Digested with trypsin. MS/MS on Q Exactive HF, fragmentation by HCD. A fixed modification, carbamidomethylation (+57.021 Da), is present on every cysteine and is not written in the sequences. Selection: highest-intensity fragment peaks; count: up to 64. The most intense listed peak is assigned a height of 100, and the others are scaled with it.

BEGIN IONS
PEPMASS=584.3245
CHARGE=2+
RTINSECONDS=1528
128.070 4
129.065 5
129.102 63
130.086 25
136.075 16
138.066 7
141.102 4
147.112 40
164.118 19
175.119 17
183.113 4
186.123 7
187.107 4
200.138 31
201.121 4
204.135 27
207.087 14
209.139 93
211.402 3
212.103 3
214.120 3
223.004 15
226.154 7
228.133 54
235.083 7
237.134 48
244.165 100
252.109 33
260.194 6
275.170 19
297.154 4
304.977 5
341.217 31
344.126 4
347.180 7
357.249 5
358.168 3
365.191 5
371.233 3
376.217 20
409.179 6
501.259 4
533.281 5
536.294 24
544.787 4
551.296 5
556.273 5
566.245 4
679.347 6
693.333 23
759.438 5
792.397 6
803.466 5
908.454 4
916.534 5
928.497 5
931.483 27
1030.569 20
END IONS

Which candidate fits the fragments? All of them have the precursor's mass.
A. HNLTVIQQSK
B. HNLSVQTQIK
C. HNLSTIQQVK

Candidate B: HNLSVQTQIK. Number of matched b and y ions: 6 for A, 10 for B and 6 for C.

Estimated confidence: very high, 99%
Peaks accounted for: 129.102 -> y1-H2O, 130.086 -> y1-NH3, 147.112 -> y1, 235.083 -> b2-NH3, 252.109 -> b2, 260.194 -> y2, 347.180 -> b3-H2O, 365.191 -> b3, 371.233 -> y3-NH3, 533.281 -> b5-H2O, 551.296 -> b5, 679.347 -> b6, 803.466 -> y7, 908.454 -> b8, 916.534 -> y8, 1030.569 -> y9